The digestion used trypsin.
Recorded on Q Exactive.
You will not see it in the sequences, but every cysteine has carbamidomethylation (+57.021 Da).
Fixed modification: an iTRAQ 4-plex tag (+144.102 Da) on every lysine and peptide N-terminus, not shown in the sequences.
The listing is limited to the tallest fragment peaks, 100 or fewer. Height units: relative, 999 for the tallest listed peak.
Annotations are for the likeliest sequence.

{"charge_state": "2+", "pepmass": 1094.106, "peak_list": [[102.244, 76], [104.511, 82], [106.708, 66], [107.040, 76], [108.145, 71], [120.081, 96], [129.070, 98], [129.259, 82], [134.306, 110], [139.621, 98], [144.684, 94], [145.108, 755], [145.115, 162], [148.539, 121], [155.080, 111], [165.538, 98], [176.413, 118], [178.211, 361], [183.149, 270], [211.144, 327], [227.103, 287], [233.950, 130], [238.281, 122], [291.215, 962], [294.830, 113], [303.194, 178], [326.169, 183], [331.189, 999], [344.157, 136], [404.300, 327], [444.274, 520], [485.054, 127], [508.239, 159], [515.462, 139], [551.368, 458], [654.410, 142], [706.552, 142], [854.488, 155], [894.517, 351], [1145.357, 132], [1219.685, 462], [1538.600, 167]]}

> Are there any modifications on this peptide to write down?
Nope.

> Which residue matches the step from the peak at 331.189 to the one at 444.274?
With a residue mass of 113.084, leucine or isoleucine (L/I) matches the gap of 113.085.

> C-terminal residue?
The residue is lysine (K).

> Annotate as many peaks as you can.
291.215 y1; 404.300 y2; 551.368 y3; 894.517 y6; 1219.685 y9; 331.189 b1; 444.274 b2; 654.410 b4; 854.488 b6; 303.194 a1; 183.149 int. LP-CO; 211.144 int. LP; 227.103 int. PE; 326.169 int. PEV; 344.157 int. TNQ; 120.081 Imm-F; 145.108 whole tag

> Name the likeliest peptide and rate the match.
WLPLEANPEVTNQFLK
Probability: 99%